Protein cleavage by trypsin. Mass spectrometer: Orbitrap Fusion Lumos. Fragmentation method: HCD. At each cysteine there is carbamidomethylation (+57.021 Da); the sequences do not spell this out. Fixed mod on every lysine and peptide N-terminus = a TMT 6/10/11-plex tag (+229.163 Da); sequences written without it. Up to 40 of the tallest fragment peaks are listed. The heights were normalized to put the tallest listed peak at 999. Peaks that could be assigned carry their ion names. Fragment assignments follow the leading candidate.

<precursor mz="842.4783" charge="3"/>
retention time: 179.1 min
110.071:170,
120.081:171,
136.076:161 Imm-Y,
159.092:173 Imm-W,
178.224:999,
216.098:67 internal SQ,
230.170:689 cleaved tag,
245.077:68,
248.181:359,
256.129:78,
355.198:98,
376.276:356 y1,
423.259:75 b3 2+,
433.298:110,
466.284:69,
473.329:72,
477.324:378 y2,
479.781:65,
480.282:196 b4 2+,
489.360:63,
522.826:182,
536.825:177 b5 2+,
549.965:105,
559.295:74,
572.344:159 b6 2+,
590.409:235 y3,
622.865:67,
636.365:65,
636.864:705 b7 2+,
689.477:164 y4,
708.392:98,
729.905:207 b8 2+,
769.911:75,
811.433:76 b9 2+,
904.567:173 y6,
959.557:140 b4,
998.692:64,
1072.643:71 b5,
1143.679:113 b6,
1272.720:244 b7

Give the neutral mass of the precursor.
It comes to 2524.413 Da, via (m/z − 1.00728) × 3.

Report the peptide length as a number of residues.
It contains 15 residues.

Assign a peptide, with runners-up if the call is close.
KEENLAEWYSQVITK, 99%

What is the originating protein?
Bifunctional glutamate/proline--tRNA ligase (Eprs1, Q8CGC7), residues 1020 to 1034.